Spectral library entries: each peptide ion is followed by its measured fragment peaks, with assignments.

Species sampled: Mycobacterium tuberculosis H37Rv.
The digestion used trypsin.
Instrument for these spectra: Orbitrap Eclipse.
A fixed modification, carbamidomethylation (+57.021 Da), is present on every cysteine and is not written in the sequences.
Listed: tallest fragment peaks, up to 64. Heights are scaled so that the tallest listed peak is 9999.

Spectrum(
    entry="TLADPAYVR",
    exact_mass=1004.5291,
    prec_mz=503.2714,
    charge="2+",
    ms2={120.081: 9667, 129.102: 567, 132.081: 312, 133.086: 425, 143.118: 1361, 147.113: 497, 149.045: 426, 157.134: 385, 159.113: 244, 169.134: 277, 171.113: 403, 175.119: (1511, "y1"), 177.102: 1514, 183.113: 232, 183.150: 234, 187.144: (7699, "a2"), 197.129: (219, "b2-18"), 200.140: 469, 201.124: 453, 205.097: 2649, 215.139: (1880, "b2"), 218.150: 2885, 226.119: 247, 229.119: 391, 233.165: 411, 255.146: 1866, 258.161: 1433, 263.138: 269, 272.172: 2151, 281.052: 821, 286.154: 878, 299.062: 571, 303.175: (621, "y5^2"), 317.219: 499, 318.181: 220, 332.160: (328, "internal-PAY"), 344.978: 303, 357.193: 719, 359.242: 356, 400.232: 301, 415.038: 336, 420.220: 268, 433.210: 335, 457.253: 6083, 508.289: (302, "y4"), 555.256: 218, 572.280: 5043, 588.316: (427, "y5-17"), 605.342: (9999, "y5"), 610.367: 518, 669.296: 354, 670.287: 332, 687.307: 9501, 697.286: 238, 711.414: 230, 720.369: (963, "y6"), 745.385: 641, 763.396: 247, 791.406: (3449, "y7"), 794.418: 317, 800.391: 2917, 840.397: 282, 857.412: 6562, 908.503: 237}
)
Match probability: 0.99

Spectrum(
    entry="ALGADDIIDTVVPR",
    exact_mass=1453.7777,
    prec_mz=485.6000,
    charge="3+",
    ms2={120.081: 1557, 129.102: 525, 140.107: 595, 157.133: (6935, "a2"), 169.134: (679, "internal-VP-28"), 171.149: 524, 173.128: (1538, "internal-TV-28"), 175.119: (3406, "y1"), 181.664: 1522, 183.114: (620, "internal-TV-18"), 185.128: (1573, "b2"), 197.128: (798, "internal-VP"), 201.123: (1187, "internal-TV"), 217.081: (560, "internal-DT"), 229.119: (1213, "internal-DI"), 242.150: (1072, "b3"), 244.093: (1012, "internal-GAD"), 255.145: (2292, "y2-17"), 268.167: 649, 270.144: 571, 272.172: (3520, "y2"), 288.202: 484, 298.141: 1145, 299.233: 1878, 300.156: 727, 309.217: 1367, 310.211: 584, 327.229: 1574, 344.143: (841, "internal-DDI"), 354.216: (683, "y3-17"), 355.708: 480, 357.177: (1249, "internal-LGAD"), 359.121: (3012, "internal-GADD"), 370.162: 824, 371.241: (5602, "y3"), 382.201: 523, 399.204: 644, 405.211: 1066, 415.181: (576, "internal-ADDI"), 426.200: 573, 428.220: 621, 444.209: 1035, 454.196: 842, 469.240: 807, 470.310: (4975, "y4"), 472.204: 2088, 476.249: 1741, 497.231: 570, 525.231: (953, "b6-18"), 543.243: (2942, "b6"), 546.293: 1017, 571.358: (6281, "y5"), 589.334: 1241, 628.334: (670, "a7"), 638.315: (575, "b7-18"), 656.328: (2020, "b7"), 668.375: (2367, "y6-18"), 686.385: (9999, "y6"), 718.380: 930, 770.387: 573, 781.458: (2085, "y7-18"), 799.469: (2994, "y7"), 847.415: 597, 1016.109: 511}
)
Match probability: 0.99

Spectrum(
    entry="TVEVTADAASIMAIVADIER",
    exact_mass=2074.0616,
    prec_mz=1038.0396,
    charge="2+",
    ms2={114.004: 1244, 119.049: 2837, 125.698: 1246, 157.594: 1732, 170.656: 1463, 173.128: (8554, "a2"), 175.119: (3999, "y1"), 181.656: 9999, 201.123: (8295, "b2"), 225.018: 1850, 312.158: (1826, "b3-18"), 321.944: 2278, 330.166: (7787, "b3"), 363.369: 2236, 367.861: 1860, 417.248: (8027, "y3"), 517.620: 2020, 702.376: (2132, "y6"), 833.958: 2406, 886.490: (3161, "y8"), 1017.544: (7055, "y9"), 1217.655: (6347, "y11"), 1288.694: (7192, "y12"), 1359.730: (3330, "y13"), 1474.745: (3195, "y14")}
)
Match probability: 0.99

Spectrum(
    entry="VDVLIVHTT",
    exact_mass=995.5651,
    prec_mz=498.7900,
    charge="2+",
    ms2={110.071: (2397, "imm H"), 120.081: 736, 129.102: 658, 136.076: 732, 143.118: 1064, 169.097: 3027, 175.119: 2054, 181.663: 922, 185.165: (3108, "internal-VL-28"), 187.108: (5746, "a2"), 199.108: 553, 199.180: (1237, "internal-LI-28"), 213.160: (2182, "internal-VL"), 215.103: (9398, "b2"), 221.114: (552, "y2"), 227.176: (758, "internal-LI"), 233.128: 651, 237.135: (3864, "internal-VH"), 239.114: (2905, "internal-HT"), 268.166: 897, 294.168: 1998, 314.171: (5527, "b3"), 322.151: 656, 326.244: (1296, "internal-VLI"), 328.186: (2353, "internal-DVL"), 338.183: (1330, "internal-VHT"), 340.162: (6362, "y3-18"), 342.213: 1396, 348.087: 1456, 350.219: (3069, "internal-IVH"), 358.172: (9999, "y3"), 358.223: 523, 369.124: 623, 381.247: 648, 399.260: (779, "a4"), 401.288: 810, 427.256: (1439, "b4"), 435.308: 699, 439.230: (3552, "y4-18"), 441.272: (1669, "internal-DVLI"), 451.265: (1600, "internal-IVHT"), 457.241: (4174, "y4"), 463.303: (1557, "internal-LIVH"), 540.339: (904, "b5"), 552.314: (1821, "y5-18"), 562.371: 1371, 564.349: 1354, 570.325: (6899, "y5"), 586.193: 533, 587.388: 2418, 663.418: 1328, 665.393: (2380, "y6-18"), 677.398: 897, 683.408: (6420, "y6"), 686.452: 632, 736.402: 739, 764.466: (1262, "y7-18"), 770.406: 835, 778.440: 1055, 782.477: (3012, "y7"), 807.271: 511, 808.283: 898, 879.487: (720, "y8-18"), 897.498: (3139, "y8")}
)
Match probability: 0.99

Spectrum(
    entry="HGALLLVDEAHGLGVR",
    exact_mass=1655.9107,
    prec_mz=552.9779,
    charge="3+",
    ms2={110.071: (2320, "imm H"), 119.049: 4270, 120.081: 3515, 129.102: 1128, 147.113: 701, 155.082: 603, 175.120: (771, "y1"), 185.091: 609, 185.165: 709, 196.144: 620, 213.087: 1605, 233.165: 2298, 235.118: 1828, 254.150: 1898, 266.123: (670, "b3"), 313.157: 648, 320.191: 880, 322.164: 1273, 325.224: 810, 347.192: 1199, 350.206: 4855, 350.675: 1173, 353.219: 853, 365.183: 615, 374.216: 628, 424.254: 803, 446.262: 1791, 463.252: 634, 464.247: 868, 489.243: 741, 492.294: (990, "b5"), 501.315: (1468, "y5"), 547.307: (682, "precursor-17^3"), 556.288: 673, 576.340: 691, 582.812: 860, 583.319: (1750, "y11^2"), 591.816: 720, 592.318: 1003, 602.352: 1706, 605.377: (1111, "b6"), 618.288: 1174, 631.846: 923, 638.375: (807, "y6"), 640.847: 1393, 682.325: 626, 699.405: 9999, 700.345: 1177, 701.331: 1155, 717.364: 1000, 718.356: 2832, 723.406: (663, "y14-17^2"), 780.426: 2258, 810.432: 912, 819.472: (672, "b8"), 828.445: 1127, 830.439: 782, 831.441: 2058, 893.510: 1583, 945.521: 617, 953.477: (1317, "y9"), 1008.541: 1942, 1045.569: 1465, 1052.548: (914, "y10")}
)
Match probability: 0.99

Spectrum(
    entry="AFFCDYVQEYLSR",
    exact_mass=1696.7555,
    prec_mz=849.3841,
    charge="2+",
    ms2={120.081: (8401, "imm F"), 123.080: 644, 127.086: 615, 129.102: 568, 133.044: (710, "imm C(cam)"), 133.064: 9999, 136.076: (3653, "imm Y"), 141.103: 563, 165.103: 1615, 169.097: 801, 171.113: 558, 175.118: (1846, "y1"), 177.091: 1226, 181.666: 2155, 185.164: 1522, 187.144: 1146, 191.118: (5298, "a2"), 200.138: 697, 213.160: 1122, 219.113: (3766, "b2"), 229.116: 596, 229.156: 592, 262.152: (2430, "y2"), 276.065: (1731, "internal-CD"), 308.106: (1307, "internal-FC"), 366.183: (1489, "b3"), 371.118: 545, 375.236: (1638, "y3"), 423.135: (3240, "internal-FCD"), 439.130: (1465, "internal-CDY"), 538.298: (2700, "y4"), 547.250: 744, 582.898: 710, 601.303: 662, 619.341: 941, 634.319: 1112, 642.615: 616, 667.339: (2326, "y5"), 682.450: 1125, 715.451: 801, 727.499: 1675, 745.893: 1054, 747.379: 1157, 755.394: 785, 777.394: (1232, "y6-18"), 778.380: (1461, "y6-17"), 789.434: 663, 795.401: (8972, "y6"), 798.398: 696, 860.428: 779, 868.953: 1114, 894.467: (7569, "y7"), 941.062: 779, 969.593: 689, 977.354: 721, 983.477: 1294, 983.994: 1112, 1057.532: (6830, "y8"), 1121.514: 959, 1172.562: (9292, "y9"), 1332.587: (7773, "y10"), 1479.662: (1935, "y11"), 1480.641: 1243, 1493.225: 803}
)
Match probability: 0.99